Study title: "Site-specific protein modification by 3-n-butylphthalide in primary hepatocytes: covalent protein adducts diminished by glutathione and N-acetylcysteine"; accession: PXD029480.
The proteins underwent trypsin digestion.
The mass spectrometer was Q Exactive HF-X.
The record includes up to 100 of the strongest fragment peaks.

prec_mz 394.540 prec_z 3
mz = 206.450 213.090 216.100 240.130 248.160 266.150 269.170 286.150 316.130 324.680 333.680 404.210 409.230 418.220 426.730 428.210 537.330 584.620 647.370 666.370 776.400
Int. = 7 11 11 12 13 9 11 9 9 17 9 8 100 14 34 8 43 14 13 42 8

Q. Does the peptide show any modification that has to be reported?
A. No modifications to list.

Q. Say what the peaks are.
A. y3 (409.230) | y4 (537.330) | y4(2+) (269.170) | y5 (666.370) | y6(2+) (426.730) | y5-18(2+) (324.680) | y6-17(2+) (418.220) | b2-18 (213.090) | int(WE) (316.130)

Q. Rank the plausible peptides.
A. ETVWEKPHR - secure

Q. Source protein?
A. Cytochrome P450 2D1 (Cyp2d1, P10633), residues 409 to 417 (shared; other genes: 1).